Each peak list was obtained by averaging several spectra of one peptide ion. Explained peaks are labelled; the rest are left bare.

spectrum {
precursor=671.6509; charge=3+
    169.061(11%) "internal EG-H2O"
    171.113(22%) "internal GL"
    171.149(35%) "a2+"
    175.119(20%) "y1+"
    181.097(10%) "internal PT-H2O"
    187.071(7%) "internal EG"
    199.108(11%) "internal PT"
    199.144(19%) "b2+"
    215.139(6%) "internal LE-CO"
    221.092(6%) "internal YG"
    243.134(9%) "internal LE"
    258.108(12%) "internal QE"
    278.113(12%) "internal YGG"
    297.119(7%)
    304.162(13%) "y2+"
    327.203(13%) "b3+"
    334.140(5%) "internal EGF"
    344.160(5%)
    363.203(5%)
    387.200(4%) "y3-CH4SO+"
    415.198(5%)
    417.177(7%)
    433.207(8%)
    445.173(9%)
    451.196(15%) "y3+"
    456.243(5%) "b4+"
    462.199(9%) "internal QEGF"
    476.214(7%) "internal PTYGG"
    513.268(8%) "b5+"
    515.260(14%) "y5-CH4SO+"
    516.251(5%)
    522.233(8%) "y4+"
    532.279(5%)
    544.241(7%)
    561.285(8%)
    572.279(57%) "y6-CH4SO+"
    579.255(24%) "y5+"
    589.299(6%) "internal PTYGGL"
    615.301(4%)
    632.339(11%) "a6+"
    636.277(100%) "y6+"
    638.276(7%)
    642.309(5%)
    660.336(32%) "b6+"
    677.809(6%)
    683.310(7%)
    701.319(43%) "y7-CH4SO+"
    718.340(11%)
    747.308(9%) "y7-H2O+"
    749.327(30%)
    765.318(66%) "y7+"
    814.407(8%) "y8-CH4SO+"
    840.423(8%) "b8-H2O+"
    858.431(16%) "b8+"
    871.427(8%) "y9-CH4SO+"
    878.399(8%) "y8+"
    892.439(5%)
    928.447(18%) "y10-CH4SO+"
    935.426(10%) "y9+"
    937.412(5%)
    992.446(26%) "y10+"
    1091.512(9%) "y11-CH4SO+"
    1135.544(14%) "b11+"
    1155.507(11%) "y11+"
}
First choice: VVQEGFPTYGGLEGGAM(+15.99)ER, probability 0.99
Modified residues: oxidation on M17
Chemical formula: C87H133N23O30S
Monoisotopic mass: 2011.9309 Da
Bond coverage: 16 of 18
Organism: Escherichia coli
Stretches of unproven order: P7-T8

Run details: Sample: Escherichia coli. Fragmented using HCD.